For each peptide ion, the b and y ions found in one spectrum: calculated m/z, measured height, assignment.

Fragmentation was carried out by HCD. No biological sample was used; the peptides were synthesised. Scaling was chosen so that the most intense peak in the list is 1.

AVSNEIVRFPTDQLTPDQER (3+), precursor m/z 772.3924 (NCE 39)
- 171.1128(0.487) = b2
- 175.1190(0.536) = y1
- 258.1448(0.055) = b3
- 304.1616(0.061) = y2
- 322.6536(0.117) = y5++
- 372.1878(0.017) = b4
- 373.1774(0.015) = y6++
- 432.2201(1.000) = y3
- 501.2303(0.073) = b5
- 547.2471(0.152) = y4
- 614.3144(0.013) = b6
- 644.2998(0.838) = y5
- 650.3124(0.014) = y11++
- 745.3475(0.395) = y6
- 801.8972(0.071) = y13++
- 851.4314(0.130) = y14++
- 858.4316(0.184) = y7
- 869.4839(0.077) = b8
- 907.9734(0.135) = y15++
- 942.4785(0.045) = b17++
- 972.4947(0.076) = y16++
- 986.4902(0.327) = y8
- 1016.5524(0.036) = b9
- 1029.5161(0.045) = y17++
- 1073.0322(0.174) = y18++
- 1101.5171(0.078) = y9
- 1202.5648(0.037) = y10
- 1299.6176(0.161) = y11
- 1329.6797(0.093) = b12
- 1446.6859(0.061) = y12
- 1457.7383(0.018) = b13

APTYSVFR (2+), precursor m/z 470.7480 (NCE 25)
- 169.0972(0.179) = b2
- 175.1190(0.022) = y1
- 254.6475(0.001) = y4++
- 270.1448(0.073) = b3
- 322.1874(0.030) = y2
- 336.1792(0.009) = y5++
- 386.7030(0.023) = y6++
- 421.2558(0.046) = y3
- 433.2082(0.023) = b4
- 435.2294(1.000) = y7++
- 508.2878(0.284) = y4
- 520.2402(0.005) = b5
- 619.3086(0.002) = b6
- 671.3511(0.272) = y5
- 772.3988(0.444) = y6
- 869.4516(0.044) = y7

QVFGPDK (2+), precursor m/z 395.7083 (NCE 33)
- 147.1128(0.625) = y1
- 262.1397(0.090) = y2
- 282.1448(0.162) = y5++
- 359.1925(0.431) = y3
- 416.2140(1.000) = y4
- 563.2824(0.662) = y5

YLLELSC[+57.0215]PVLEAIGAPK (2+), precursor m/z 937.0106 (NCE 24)
- 147.1128(0.005) = y1
- 244.1656(0.403) = y2
- 277.1547(0.411) = b2
- 315.2027(0.076) = y3
- 372.2242(0.342) = y4
- 390.2387(0.257) = b3
- 485.3082(0.095) = y5
- 519.2813(0.575) = b4
- 556.3453(0.134) = y6
- 577.8156(0.020) = y11++
- 632.3654(0.427) = b5
- 677.8736(0.045) = y13++
- 685.3879(0.106) = y7
- 719.3974(0.216) = b6
- 742.3949(0.077) = y14++
- 798.4720(0.110) = y8
- 798.9369(0.294) = y15++
- 855.4789(0.024) = y16++
- 879.4280(0.244) = b7
- 897.5404(0.018) = y9
- 976.4808(0.005) = b8
- 994.5931(1.000) = y10
- 1075.5492(0.041) = b9
- 1154.6238(0.472) = y11
- 1188.6333(0.034) = b10
- 1241.6559(0.782) = y12
- 1317.6759(0.031) = b11
- 1354.7399(0.316) = y13
- 1388.7130(0.031) = b12
- 1483.7825(0.149) = y14
- 1501.7971(0.029) = b13
- 1558.8186(0.006) = b14
- 1596.8666(0.038) = y15
- 1629.8557(0.032) = b15

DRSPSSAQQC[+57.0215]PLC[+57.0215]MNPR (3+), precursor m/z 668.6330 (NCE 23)
- 175.1190(0.024) = y1
- 272.1717(0.129) = y2
- 351.1643(0.065) = b7++
- 359.1674(0.027) = b3
- 386.2146(0.079) = y3
- 415.1936(0.180) = b8++
- 444.2149(0.410) = y7++
- 479.2229(0.359) = b9++
- 517.2551(0.093) = y4
- 524.2303(0.171) = y8++
- 543.2521(0.026) = b5
- 559.2382(0.602) = b10++
- 588.2596(0.113) = y9++
- 630.2842(0.094) = b6
- 652.2888(0.024) = y10++
- 664.3066(0.082) = b12++
- 677.2858(0.203) = y5
- 701.3213(0.201) = b7
- 790.3698(0.063) = y6
- 809.8422(0.028) = b14++
- 829.3799(0.235) = b8
- 866.8636(0.061) = b15++
- 866.8818(0.061) = y15++
- 887.4226(1.000) = y7
- 957.4385(0.204) = b9
- 1047.4532(0.240) = y8
- 1117.4691(0.162) = b10
- 1175.5118(0.094) = y9